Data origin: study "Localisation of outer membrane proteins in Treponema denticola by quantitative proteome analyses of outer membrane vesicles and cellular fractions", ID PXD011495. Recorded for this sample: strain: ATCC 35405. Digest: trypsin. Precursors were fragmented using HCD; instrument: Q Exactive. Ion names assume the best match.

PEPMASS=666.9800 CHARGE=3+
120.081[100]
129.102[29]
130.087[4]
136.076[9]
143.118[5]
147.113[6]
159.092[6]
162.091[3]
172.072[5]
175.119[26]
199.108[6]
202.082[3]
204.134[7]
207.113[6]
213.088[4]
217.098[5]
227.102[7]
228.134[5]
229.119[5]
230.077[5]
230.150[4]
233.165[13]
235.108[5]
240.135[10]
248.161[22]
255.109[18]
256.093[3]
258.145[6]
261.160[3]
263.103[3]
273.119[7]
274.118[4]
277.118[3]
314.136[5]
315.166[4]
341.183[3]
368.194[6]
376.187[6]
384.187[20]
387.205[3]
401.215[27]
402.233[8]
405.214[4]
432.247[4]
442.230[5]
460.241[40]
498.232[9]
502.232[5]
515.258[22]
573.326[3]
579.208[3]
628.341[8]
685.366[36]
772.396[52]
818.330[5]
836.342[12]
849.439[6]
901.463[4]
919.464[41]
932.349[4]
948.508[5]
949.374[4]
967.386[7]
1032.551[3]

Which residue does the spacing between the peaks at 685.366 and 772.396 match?
The observed gap, 87.030, agrees with the residue mass of serine (S), 87.032.

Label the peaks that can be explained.
immonium F	120.08
y1	175.12
internal-PE-28	199.11
internal-NS	202.08
internal-FS-28	207.11
internal-FS-18	217.10
internal-PE	227.10
internal-LN	228.13
internal-DN	230.08
a2	230.15
internal-IF-28	233.17
internal-FS	235.11
b2-18	240.14
b2	258.15
internal-IF	261.16
internal-FD	263.10
y3-17	384.19
b3-18	387.21
y3	401.22
b3	405.21
y8^2	460.24
y4-17	498.23
b4-18	502.23
y4	515.26
y5	628.34
y6	685.37
y7	772.40
b7-18	818.33
b7	836.34
y8	919.46
b8-18	949.37
b8	967.39
y9	1032.55

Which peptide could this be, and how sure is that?
EKFDNSDMIFSGLNPER [0.99]